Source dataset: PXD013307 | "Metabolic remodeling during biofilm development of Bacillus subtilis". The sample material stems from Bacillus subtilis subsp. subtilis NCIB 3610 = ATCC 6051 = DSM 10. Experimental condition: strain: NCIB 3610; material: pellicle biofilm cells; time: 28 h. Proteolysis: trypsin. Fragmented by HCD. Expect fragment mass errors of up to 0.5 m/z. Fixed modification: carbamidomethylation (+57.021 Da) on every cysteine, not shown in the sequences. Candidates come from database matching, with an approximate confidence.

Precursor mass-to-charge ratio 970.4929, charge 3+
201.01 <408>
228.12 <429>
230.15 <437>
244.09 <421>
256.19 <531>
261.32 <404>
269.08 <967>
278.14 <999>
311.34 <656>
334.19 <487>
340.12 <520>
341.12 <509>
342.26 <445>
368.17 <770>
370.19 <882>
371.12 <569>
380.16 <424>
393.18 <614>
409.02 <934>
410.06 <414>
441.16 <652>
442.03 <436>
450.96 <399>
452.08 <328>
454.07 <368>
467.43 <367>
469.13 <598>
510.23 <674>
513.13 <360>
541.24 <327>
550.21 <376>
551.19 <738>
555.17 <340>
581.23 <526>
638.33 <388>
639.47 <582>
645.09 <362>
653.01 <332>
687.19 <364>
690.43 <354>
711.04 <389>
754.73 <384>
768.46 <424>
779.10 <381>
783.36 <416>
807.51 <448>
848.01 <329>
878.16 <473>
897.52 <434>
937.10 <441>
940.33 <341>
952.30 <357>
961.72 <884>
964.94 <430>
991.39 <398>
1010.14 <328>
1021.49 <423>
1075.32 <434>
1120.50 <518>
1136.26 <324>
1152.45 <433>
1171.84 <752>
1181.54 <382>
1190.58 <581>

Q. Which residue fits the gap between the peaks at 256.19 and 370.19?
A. Gap 114.00: asparagine (N), residue mass 114.04.

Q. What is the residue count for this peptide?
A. Its length is 27 residues.

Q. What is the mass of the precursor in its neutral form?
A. With 1.00728 as the proton mass, (m/z − 1.00728) × 3 = 2908.457 Da.

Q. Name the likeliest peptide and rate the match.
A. TPGNVVALRPMKDGVIADYETTATMMK - very high

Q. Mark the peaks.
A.
m/z 228.12: a3
m/z 256.19: b3
m/z 278.14: y2
m/z 370.19: b4
m/z 409.02: y3
m/z 469.13: b5
m/z 510.23: y4
m/z 581.23: y5
m/z 639.47: b7
m/z 690.43: b13++
m/z 768.46: b15++
m/z 783.36: y7
m/z 1075.32: y9
m/z 1136.26: y20++
m/z 1171.84: y21++
m/z 1190.58: y10

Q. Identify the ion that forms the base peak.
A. m/z 278.14 is y2: the last 2 residues (MK), charge 1+.

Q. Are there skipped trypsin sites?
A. missed=1; after K12.